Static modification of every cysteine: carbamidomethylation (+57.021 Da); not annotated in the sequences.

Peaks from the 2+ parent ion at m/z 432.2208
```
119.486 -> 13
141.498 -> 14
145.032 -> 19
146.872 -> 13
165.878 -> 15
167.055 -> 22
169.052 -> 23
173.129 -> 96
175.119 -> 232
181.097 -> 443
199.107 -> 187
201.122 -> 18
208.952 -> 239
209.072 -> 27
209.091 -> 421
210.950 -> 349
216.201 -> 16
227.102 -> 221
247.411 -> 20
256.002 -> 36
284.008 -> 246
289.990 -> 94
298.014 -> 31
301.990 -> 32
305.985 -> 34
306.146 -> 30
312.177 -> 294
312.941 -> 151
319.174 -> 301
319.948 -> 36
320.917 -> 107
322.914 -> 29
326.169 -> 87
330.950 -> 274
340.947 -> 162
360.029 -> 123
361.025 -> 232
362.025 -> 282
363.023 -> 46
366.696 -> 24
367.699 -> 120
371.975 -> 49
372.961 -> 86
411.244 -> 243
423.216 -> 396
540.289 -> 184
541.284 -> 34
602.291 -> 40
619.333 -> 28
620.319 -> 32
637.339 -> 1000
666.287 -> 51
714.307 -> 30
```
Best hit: EPPEVHR (prob. 0.99)
PTMs: none
Calculated monoisotopic mass: 862.4297 Da
Mass error: -3.1 ppm
Intensity explained: 51%
Bonds covered: 6 of 6
Protein match: FERM domain-containing protein 3 (FRMD3, A2A2Y4)
Location: 351-357
Order not shown by the fragments: none
Fragment ions:
* 175.12 = y_1
* 312.18 = y_2
* 411.24 = y_3
* 540.29 = y_4
* 637.34 = y_5
* 319.17 = y_5++
* 367.70 = y_6++
* 227.10 = b_2
* 619.33 = y_5-H2O
* 620.32 = y_5-NH3
* 209.09 = b_2-H2O
* 306.15 = b_3-H2O
* 199.11 = a_2
* 423.22 = precursor-H2O++
* 326.17 = int PEV

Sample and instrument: Species sampled: Homo sapiens. Proteolysis: trypsin. The technique used to fragment the peptides was HCD.